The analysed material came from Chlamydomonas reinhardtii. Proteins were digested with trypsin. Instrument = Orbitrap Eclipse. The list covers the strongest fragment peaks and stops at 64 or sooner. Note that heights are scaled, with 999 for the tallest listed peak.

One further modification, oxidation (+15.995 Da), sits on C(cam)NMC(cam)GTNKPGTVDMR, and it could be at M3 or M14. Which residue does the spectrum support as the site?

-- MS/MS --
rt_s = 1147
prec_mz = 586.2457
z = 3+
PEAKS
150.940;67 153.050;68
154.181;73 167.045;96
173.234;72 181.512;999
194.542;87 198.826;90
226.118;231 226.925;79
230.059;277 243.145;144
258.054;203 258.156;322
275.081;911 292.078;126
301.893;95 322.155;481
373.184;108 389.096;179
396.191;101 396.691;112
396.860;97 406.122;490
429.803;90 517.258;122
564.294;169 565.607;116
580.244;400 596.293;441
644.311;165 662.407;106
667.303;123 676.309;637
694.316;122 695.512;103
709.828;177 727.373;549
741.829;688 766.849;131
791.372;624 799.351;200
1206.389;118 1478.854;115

Localized to M14: C(cam)NMC(cam)GTNKPGTVDM(ox)R. Ion evidence (b3 at 406.122, y12++ at 676.309 and y7 at 791.372) fits M14, not M3.

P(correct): 0.99
Peak annotations:
m/z 322.155: y2
m/z 694.316: y6
m/z 791.372: y7
m/z 396.191: y7++
m/z 517.258: y9++
m/z 596.293: y11++
m/z 676.309: y12++
m/z 741.829: y13++
m/z 275.081: b2
m/z 406.122: b3
m/z 258.156: y2-CH4SO
m/z 373.184: y3-CH4SO
m/z 727.373: y7-CH4SO
m/z 564.294: y11-CH4SO++
m/z 644.311: y12-CH4SO++
m/z 667.303: y12-H2O++
m/z 709.828: y13-CH4SO++
m/z 258.054: b2-NH3
m/z 389.096: b3-NH3
m/z 580.244: precursor-H2O+++
m/z 243.145: int NK
m/z 292.078: int MC(cam)